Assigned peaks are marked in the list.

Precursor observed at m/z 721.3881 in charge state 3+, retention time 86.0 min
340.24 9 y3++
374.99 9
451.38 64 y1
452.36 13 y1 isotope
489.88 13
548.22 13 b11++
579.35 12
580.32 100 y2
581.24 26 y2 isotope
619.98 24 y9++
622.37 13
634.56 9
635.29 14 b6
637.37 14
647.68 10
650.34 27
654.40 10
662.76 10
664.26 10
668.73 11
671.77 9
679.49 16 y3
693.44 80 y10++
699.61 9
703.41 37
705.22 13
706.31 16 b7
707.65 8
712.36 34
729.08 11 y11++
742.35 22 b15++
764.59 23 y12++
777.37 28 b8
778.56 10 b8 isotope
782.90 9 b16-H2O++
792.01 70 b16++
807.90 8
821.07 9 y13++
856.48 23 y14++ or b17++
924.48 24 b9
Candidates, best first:
1. AYSEALAAFGNGALFVEK[+304.2071] (prob. 90%)
Explained intensity: 69% | Cleavages seen: 9 of 17 | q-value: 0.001 | Source protein: Pyruvate carboxylase, mitochondrial (PC, P11498) | Residues: 220-237 | Observed mass: 2161.142 Da | Residues the ladder does not order: A1-A5, G10-N11, G12-F15

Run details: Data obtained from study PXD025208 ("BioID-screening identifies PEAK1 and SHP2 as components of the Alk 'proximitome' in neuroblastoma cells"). The sample material stems from Homo sapiens. Conditions of this sample: strain: neuroblastoma cell line expressing inducible ALK-BirA*; material: cells; extract: streptavidin pull-down of biotinylated proteins. The enzyme used for digestion was trypsin. Which instrument and fragmentation? Orbitrap Fusion Lumos and CID. Fragment tolerance: 0.5 m/z.